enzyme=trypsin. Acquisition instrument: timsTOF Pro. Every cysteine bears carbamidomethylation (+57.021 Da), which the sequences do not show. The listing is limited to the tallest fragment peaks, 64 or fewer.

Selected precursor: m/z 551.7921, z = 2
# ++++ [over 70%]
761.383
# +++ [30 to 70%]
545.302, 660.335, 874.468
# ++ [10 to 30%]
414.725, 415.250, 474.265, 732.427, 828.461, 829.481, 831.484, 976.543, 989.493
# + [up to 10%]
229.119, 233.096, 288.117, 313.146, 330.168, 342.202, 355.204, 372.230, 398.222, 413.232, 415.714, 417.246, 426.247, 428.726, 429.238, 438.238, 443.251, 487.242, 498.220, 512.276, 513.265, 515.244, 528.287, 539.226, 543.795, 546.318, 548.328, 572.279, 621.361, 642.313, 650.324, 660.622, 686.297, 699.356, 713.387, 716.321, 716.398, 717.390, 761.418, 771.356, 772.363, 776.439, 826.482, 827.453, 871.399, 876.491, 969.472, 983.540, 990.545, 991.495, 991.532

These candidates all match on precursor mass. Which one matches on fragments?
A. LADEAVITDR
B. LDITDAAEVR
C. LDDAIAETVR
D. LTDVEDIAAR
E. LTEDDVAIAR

B

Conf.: 99%
Fragment assignments: y4 = 474.265 | y5 = 545.302 | y6 = 660.335 | y7 = 761.383 | y8 = 874.468 | y9 = 989.493 | b2 = 229.119 | b3 = 342.202 | b4 = 443.251 | y5-17 = 528.287 | y6-18 = 642.313 | y8-18^2 = 428.726 | int. DIT = 330.168